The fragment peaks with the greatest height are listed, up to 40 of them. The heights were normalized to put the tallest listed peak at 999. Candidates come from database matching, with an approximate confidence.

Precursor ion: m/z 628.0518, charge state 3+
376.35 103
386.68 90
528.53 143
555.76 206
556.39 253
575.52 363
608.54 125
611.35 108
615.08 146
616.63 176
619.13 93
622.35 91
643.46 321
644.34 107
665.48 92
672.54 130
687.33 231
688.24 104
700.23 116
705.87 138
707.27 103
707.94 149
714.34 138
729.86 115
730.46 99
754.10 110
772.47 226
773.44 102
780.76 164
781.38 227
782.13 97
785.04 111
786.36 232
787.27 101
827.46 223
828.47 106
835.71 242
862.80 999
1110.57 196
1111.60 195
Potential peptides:
#1 VLDSK(+229.16)PSVLALNIQR - 70%
What each peak is:
y5: 643.46
y6: 714.34
y7: 827.46
y10: 1110.57
y10^2+: 555.76
y13^2+: 835.71
b5: 772.47
b5^2+: 386.68
b8^2+: 528.53
b10-H2O^2+: 611.35
parent-H2O^3+: 622.35
y5 isotope: 644.34
b5 isotope: 773.44
y7 isotope: 828.47

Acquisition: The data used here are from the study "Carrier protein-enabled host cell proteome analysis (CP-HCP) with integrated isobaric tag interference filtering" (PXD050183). Taxon: Escherichia coli. Recorded for this sample: strain: DH5-alpha; material: cell lysate digest; medium: LB broth. The digesting enzyme was trypsin. Run on Orbitrap Fusion, fragmented with CID. The fragment scans are low resolution (about ±0.5 m/z).